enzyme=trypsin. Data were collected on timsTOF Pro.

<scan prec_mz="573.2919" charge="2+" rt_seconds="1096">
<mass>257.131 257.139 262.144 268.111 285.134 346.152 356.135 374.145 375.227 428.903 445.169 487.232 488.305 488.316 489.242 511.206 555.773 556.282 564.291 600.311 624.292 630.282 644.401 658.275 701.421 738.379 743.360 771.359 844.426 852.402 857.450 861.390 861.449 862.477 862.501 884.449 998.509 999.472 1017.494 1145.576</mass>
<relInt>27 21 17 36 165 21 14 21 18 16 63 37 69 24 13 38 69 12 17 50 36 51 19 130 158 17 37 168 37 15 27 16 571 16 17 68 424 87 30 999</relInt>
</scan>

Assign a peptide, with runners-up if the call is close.
FHC(cam)GGVLIDK, 0.99

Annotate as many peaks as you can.
y2: 262.144
y3: 375.227
y4: 488.305
y6: 644.401
y7: 701.421
y8: 861.449
y9: 998.509
b2: 285.134
b3: 445.169
b6: 658.275
b7: 771.359
b8: 884.449
b9: 999.472
y8-NH3: 844.426
a2: 257.139
a6: 630.282
p-H2O^2: 564.291
p: 1145.576